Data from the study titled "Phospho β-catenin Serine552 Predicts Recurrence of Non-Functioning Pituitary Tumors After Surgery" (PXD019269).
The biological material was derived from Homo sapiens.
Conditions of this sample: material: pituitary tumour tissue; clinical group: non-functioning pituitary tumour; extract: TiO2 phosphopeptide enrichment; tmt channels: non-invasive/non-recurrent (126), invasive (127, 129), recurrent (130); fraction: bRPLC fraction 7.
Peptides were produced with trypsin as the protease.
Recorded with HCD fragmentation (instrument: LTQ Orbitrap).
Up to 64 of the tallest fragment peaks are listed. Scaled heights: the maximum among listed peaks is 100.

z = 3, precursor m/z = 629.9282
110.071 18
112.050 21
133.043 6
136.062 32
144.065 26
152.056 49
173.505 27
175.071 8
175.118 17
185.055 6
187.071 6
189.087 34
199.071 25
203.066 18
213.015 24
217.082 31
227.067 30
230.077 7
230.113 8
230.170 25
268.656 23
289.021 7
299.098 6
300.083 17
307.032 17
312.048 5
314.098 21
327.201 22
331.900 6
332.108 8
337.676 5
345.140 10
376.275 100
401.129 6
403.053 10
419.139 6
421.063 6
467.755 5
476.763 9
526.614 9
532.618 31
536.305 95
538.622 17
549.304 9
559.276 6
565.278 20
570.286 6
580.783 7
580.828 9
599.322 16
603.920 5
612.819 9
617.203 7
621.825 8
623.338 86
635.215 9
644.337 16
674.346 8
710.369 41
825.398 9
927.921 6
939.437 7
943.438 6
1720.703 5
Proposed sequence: DTDSDTQDANDSSC[+57.0215]K[+229.1629]
Estimated probability: 99%
Other contenders: none found
Calculated mass: 1886.7639 Da; Mass error: -0.6 ppm; Intensity explained: 52%; Bonds covered: 10 of 14; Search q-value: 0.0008; Source protein: Disks large-associated protein 4 (DLGAP4, Q9Y2H0); Residues whose order the peaks leave open: D1-T2, D5-T6, Q7-A9
Peak assignments: 133.043 immonium C(cam), 175.071 internal SS, 185.055 internal DS-H2O, 187.071 internal DA, 189.087 a2, 199.071 b2-H2O, 203.066 internal DS, 217.082 b2, 230.077 internal ND, 230.113 internal TQ, 230.170 tag ion, 268.656 y2++, 314.098 b3-H2O, 332.108 b3, 345.140 internal DTQ, 376.275 y1, 401.129 b4-H2O, 419.139 b4, 536.305 y2, 617.203 b6-H2O, 623.338 y3, 635.215 b6, 710.369 y4, 825.398 y5, 939.437 y6